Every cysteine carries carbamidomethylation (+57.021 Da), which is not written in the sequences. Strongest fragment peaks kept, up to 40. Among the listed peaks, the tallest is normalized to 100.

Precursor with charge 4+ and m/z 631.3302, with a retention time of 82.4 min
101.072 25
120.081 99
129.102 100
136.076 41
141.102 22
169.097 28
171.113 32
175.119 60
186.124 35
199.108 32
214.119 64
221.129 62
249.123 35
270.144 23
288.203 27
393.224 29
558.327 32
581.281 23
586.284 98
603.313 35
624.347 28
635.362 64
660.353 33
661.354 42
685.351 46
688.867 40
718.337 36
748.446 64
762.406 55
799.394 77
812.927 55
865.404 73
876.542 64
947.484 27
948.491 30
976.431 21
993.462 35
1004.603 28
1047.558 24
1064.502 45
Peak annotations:
175.119 y1 +R
393.224 y3 +FA
635.362 y5 +NK
748.446 y6 +I
876.542 y7 +K
1004.603 y8 +Q
624.347 y10^2 +DQ
688.867 y11^2 +E
762.406 y12^2 +F
812.927 y13^2 +T
586.284 b6
685.351 b7 +V
799.394 b8 +N
186.124 int. VN-28
214.119 int. VN
221.129 int. TF-28
249.123 int. TF
101.072 Q immonium
120.081 F immonium
Candidate sequences:
#1 KAAAEDVNVTFEDQQKINKFAR | 0.99
Modifications: none
Calculated monoisotopic mass: 2521.2925 Da
Explained intensity: 57%
Bond coverage: 13 of 21
From protein: Prefoldin subunit 4 (PFDN4, Q9NQP4)
Location: 7-28
Organism: Homo sapiens
Stretches of unproven order: K1-D6, D13-Q14, N18-K19, F20-A21

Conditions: Sample: Homo sapiens. Primary human peripheral blood mononuclear cells were activated inflammatorily, and some were further treated with dexamethasone to study proteome changes caused by inflammation and counter-regulation by the drug. This dataset holds the cytoplasmic protein fractions of stimulated cells from three donors, each measured in several parts with duplicate injections. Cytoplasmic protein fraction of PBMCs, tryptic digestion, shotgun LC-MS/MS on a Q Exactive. Proteolysis was carried out with trypsin. MS2 fragmentation method: HCD.